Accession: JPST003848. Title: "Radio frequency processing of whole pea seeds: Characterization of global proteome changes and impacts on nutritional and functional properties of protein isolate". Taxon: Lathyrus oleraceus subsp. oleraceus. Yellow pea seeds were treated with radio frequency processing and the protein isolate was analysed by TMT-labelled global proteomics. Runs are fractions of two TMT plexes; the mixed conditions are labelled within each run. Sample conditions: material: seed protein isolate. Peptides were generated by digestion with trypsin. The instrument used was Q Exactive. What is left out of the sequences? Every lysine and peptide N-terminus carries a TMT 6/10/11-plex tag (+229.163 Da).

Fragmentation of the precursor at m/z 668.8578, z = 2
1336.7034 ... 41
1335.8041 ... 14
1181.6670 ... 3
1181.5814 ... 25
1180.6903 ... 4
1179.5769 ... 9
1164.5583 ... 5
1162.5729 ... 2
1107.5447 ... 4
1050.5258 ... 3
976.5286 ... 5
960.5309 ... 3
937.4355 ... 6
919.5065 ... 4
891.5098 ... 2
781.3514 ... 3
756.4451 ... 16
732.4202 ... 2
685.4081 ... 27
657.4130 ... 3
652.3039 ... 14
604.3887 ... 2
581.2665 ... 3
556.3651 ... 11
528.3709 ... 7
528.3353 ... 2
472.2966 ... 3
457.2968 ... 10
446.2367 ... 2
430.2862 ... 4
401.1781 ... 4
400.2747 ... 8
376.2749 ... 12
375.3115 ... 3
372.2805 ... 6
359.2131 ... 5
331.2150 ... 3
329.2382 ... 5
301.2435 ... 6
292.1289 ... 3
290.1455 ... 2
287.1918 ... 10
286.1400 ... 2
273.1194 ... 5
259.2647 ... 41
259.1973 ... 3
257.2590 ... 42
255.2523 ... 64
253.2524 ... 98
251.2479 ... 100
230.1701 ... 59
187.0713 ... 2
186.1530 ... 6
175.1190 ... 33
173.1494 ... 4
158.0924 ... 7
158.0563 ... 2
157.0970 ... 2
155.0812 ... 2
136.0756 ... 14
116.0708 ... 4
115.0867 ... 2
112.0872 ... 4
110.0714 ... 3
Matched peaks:
- 175.1190: y1
- 290.1455: y2
- 581.2665: y5
- 652.3039: y6
- 781.3514: y7
- 937.4355: y9
- 1050.5258: y10
- 287.1918: b1
- 400.2747: b2
- 457.2968: b3
- 556.3651: b4
- 685.4081: b5
- 756.4451: b6
- 919.5065: b7
- 976.5286: b8
- 158.0924: y1-17
- 273.1194: y2-17
- 401.1781: y4-17
- 259.1973: a1
- 372.2805: a2
- 528.3709: a4
- 657.4130: a5
- 891.5098: a7
- 1336.7034: parent
- 286.1400: internal GVE
- 292.1289: internal AYG
- 112.0872: imm(R-17)
- 136.0756: imm(Y)
- 230.1701: intact tag
Assignment: GLGVEAYGADR 99%
Formula: C55[13C]4H94N15[15N]O19
Calculated monoisotopic mass: 1335.6986 Da
Error: +1.9 ppm
Matched intensity: 39%
From protein: Pyruvate dehydrogenase E1 component subunit alpha (KIW84_043797, A0A9D5AV12)
Protein's organism: Pisum sativum
Observed mass: 1335.701 Da
Order taken from the database: none